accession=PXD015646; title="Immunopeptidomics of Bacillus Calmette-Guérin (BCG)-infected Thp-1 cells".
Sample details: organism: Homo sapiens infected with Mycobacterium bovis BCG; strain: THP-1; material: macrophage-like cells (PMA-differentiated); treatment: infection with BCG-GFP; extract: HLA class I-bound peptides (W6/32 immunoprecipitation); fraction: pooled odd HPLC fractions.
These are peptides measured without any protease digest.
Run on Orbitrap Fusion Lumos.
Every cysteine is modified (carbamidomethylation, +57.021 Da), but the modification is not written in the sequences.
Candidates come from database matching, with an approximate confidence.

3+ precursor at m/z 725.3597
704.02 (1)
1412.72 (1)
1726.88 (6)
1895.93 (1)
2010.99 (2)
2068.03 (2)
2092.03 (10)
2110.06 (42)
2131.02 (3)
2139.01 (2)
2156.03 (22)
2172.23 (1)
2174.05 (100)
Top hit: GKM[+15.9949]DKGEHRQERRDRPY (0.60)
Ion assignments: precursor-CH4SO+++ = 704.02 | y_10+ = 1412.72 | y_13+ = 1726.88 | b_15+ = 1895.93 | precursor+ = 2174.05